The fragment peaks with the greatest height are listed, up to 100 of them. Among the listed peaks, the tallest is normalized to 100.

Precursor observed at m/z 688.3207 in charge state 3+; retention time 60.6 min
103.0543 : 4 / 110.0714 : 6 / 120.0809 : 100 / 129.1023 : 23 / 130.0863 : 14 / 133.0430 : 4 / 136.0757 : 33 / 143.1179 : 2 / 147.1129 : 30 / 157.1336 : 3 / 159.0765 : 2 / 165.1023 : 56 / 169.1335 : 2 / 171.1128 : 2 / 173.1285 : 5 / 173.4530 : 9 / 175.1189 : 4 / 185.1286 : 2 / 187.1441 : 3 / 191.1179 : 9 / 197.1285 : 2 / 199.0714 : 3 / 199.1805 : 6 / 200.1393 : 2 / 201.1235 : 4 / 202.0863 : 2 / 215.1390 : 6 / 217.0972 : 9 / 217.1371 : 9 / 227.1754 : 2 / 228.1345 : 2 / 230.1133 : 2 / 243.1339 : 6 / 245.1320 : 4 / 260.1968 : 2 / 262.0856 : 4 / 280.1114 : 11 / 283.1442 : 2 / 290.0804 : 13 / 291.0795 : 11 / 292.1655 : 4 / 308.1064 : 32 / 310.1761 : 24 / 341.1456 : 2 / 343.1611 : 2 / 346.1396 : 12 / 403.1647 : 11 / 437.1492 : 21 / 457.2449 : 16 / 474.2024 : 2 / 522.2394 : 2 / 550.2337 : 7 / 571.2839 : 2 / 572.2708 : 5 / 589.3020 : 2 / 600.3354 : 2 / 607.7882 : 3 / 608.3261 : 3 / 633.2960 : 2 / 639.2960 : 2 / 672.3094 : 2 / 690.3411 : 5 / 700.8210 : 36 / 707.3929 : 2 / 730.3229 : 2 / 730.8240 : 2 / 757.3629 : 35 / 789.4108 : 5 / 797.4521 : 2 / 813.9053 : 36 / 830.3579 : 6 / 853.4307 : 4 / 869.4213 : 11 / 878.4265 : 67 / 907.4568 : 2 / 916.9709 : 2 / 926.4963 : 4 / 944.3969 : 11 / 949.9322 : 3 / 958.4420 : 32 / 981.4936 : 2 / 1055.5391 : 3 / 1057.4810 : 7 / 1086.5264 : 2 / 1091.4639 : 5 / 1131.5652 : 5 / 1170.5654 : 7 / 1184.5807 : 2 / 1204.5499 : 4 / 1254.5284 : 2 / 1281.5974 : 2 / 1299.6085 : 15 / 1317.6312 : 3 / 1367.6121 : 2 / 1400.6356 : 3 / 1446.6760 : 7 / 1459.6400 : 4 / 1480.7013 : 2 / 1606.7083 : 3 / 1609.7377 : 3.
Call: FC[+57.0215]ELIGERIDEEDFYK (prob. 99%)
PTMs: carbamidomethylation on C2
Intensity explained: 66%
Bonds covered: 12 of 15
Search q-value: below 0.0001
Source protein: Uncharacterized protein (SMUL_1495, A0AA86AL15)
Organism: Sulfurospirillum multivorans
Residues whose order the peaks leave open: R8-D10
What each peak is:
120.0809 Imm-F
129.1023 y1-H2O
130.0863 y1-NH3
133.0430 Imm-C(cam)
136.0757 Imm-Y
143.1179 int. IG-CO
147.1129 y1
171.1128 int. IG
199.1805 int. LI-CO
215.1390 int. EL-CO
227.1754 int. LI
243.1339 int. EL
262.0856 int. C[+57.0215]E-CO
280.1114 a2
290.0804 int. C[+57.0215]E
292.1655 y2-H2O
308.1064 b2
310.1761 y2
403.1647 int. C[+57.0215]EL
437.1492 b3
457.2449 y3
522.2394 a4
550.2337 b4
572.2708 y4
607.7882 y9++
639.2960 y15+++
672.3094 y10++
700.8210 y11++
757.3629 y12++
813.9053 y13++
830.3579 y6
869.4213 y14-H2O++
878.4265 y14++
958.4420 y15++
1400.6356 y11
1606.7083 b13

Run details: Species in the dataset: Sulfurospirillum multivorans and Sulfurospirillum cavolei NBRC 109482. Sample conditions: material: cells; extract: crude extract, short SDS gel cleanup. Proteolysis: trypsin. Fragment spectra were generated by HCD and measured on Orbitrap Fusion.